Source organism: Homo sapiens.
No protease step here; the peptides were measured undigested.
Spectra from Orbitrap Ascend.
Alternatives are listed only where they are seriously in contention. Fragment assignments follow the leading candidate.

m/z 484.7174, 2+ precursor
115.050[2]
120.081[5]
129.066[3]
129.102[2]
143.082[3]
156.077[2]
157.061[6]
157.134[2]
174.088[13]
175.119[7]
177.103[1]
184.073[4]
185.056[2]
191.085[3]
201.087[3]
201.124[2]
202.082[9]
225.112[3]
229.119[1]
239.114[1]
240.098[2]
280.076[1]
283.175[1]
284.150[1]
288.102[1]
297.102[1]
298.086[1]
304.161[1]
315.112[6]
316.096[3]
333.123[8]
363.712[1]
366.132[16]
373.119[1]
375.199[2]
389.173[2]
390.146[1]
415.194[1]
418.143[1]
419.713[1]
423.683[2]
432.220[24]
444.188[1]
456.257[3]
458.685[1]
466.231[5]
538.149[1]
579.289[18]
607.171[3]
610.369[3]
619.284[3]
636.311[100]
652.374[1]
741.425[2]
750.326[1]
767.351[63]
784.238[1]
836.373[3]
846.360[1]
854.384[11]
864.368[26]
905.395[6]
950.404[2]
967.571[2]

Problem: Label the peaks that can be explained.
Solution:
* 175.119 = y1 +R
* 304.161 = y2 +E
* 375.199 = y3 +A
* 432.220 = y4 +G
* 579.289 = y5 +F
* 636.311 = y6 +G
* 767.351 = y7 +M
* 854.384 = y8 +S
* 202.082 = b2 +NS
* 333.123 = b3 +M
* 390.146 = b4 +G
* 415.194 = y4-NH3
* 619.284 = y6-NH3
* 750.326 = y7-NH3
* 836.373 = y8-H2O
* 184.073 = b2-H2O
* 185.056 = b2-NH3
* 315.112 = b3-H2O
* 316.096 = b3-NH3
* 373.119 = b4-NH3
* 174.088 = a2
* 129.066 = internal GA
* 201.087 = internal AE
* 120.081 = immonium F

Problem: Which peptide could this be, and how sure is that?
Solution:
- NSMGFGAER (very high)

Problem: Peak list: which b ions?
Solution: b2, b3 and b4.